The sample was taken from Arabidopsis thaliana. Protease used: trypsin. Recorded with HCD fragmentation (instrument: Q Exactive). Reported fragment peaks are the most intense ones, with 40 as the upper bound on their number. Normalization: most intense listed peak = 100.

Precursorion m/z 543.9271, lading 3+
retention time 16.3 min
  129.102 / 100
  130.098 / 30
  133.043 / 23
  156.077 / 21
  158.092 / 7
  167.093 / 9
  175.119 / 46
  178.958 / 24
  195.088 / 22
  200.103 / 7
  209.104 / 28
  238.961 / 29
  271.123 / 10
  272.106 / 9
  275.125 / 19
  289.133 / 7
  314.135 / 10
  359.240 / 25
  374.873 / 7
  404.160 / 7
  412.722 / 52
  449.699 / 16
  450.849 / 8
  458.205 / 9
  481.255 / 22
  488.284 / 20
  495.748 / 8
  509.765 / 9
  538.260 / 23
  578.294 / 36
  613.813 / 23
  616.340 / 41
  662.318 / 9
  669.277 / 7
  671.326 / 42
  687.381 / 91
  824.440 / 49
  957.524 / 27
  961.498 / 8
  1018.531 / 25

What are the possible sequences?
C[+57.0215]KDAHGHHAQEALR
Estimated confidence: 98%

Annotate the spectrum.
133.043 a(1); 158.092 y(1)-NH3; 167.093 internal HG-CO; 175.119 y(1); 195.088 internal HG; 200.103 internal AQ; 209.104 internal AH; 271.123 b(2)-H2O; 272.106 b(2)-NH3; 275.125 internal HH; 289.133 b(2); 359.240 y(3); 404.160 b(3); 412.722 y(7)++; 481.255 y(8)++; 488.284 y(4); 509.765 y(9)++; 538.260 parent-NH3+++; 578.294 y(10)++; 613.813 y(11)++; 616.340 y(5); 662.318 y(12)-H2O++; 669.277 b(6); 671.326 y(12)++; 687.381 y(6); 824.440 y(7); 961.498 y(8); 1018.531 y(9)

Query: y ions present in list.
y1, y3, y4, y5, y6, y7, y8, y9, y10, y11 and y12.

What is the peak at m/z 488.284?
At m/z 488.284 the ion is y(4), which denotes the last 4 residues (EALR), charge 1+.